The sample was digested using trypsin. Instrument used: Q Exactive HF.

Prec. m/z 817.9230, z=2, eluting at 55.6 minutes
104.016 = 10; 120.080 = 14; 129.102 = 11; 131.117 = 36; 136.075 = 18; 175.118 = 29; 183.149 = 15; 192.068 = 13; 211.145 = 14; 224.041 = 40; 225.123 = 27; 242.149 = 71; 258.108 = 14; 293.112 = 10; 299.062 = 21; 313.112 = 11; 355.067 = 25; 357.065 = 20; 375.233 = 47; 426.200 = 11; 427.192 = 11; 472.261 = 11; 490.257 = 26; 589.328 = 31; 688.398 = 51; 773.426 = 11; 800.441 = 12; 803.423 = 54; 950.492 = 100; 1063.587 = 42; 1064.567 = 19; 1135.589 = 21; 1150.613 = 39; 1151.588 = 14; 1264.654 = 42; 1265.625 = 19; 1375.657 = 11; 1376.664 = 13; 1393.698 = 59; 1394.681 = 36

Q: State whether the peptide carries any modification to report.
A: No modifications to list.

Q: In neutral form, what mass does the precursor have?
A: M = (m/z − 1.00728) × 2 = 1633.831 Da.

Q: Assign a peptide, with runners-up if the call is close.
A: LQENSLFDVVDSIR, probability 99%

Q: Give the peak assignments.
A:
120.080: imm. F
175.118: y1
225.123: b2-NH3
242.149: b2
258.108: int QE
375.233: y3
490.257: y4
589.328: y5
688.398: y6
803.423: y7
950.492: y8
1063.587: y9
1150.613: y10
1264.654: y11
1376.664: y12-NH3
1393.698: y12